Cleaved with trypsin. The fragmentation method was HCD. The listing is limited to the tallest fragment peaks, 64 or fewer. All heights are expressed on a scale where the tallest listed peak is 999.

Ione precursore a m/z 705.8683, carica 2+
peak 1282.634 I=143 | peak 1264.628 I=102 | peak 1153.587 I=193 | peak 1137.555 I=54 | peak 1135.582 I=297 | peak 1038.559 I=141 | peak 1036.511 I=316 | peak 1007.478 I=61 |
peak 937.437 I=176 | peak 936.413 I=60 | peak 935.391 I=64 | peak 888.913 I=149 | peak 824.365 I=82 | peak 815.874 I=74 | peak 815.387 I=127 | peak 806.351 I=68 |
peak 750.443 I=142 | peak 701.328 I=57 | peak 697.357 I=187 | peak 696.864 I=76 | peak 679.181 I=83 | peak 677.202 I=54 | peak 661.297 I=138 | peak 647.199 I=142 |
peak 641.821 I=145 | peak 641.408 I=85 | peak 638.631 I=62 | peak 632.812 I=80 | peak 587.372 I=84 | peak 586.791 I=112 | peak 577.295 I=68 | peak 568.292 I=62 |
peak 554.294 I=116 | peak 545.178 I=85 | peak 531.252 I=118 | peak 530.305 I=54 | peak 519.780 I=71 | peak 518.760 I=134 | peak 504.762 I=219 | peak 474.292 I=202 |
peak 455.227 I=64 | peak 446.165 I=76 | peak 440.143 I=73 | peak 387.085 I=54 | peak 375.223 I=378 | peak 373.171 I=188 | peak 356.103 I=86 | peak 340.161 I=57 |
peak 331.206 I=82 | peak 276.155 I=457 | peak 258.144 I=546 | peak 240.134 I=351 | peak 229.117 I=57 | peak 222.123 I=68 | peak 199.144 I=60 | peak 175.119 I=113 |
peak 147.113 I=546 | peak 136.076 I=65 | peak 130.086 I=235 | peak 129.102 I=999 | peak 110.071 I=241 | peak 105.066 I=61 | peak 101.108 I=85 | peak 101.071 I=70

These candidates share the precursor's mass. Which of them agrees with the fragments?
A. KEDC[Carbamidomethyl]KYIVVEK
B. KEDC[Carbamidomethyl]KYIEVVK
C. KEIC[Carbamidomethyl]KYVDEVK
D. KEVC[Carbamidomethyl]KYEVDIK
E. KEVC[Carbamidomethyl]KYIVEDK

A, KEDC[Carbamidomethyl]KYIVVEK.

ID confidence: 0.99
Annotated peaks: 147.113 -> y1; 276.155 -> y2; 375.223 -> y3; 474.292 -> y4; 587.372 -> y5; 750.443 -> y6; 1038.559 -> y8; 519.780 -> y8²⁺; 1153.587 -> y9; 577.295 -> y9²⁺; 1282.634 -> y10; 641.821 -> y10²⁺; 258.144 -> b2; 373.171 -> b3; 661.297 -> b5; 824.365 -> b6; 937.437 -> b7; 1036.511 -> b8; 518.760 -> b8²⁺; 1135.582 -> b9; 568.292 -> b9²⁺; 1264.628 -> b10; 632.812 -> b10²⁺; 129.102 -> y1-H2O; 130.086 -> y1-NH3; 240.134 -> b2-H2O; 806.351 -> b6-H2O; 101.108 -> a1; 696.864 -> precursor-H2O²⁺; 697.357 -> precursor-NH3²⁺; 199.144 -> int VV; 229.117 -> int VE; 136.076 -> immonium Y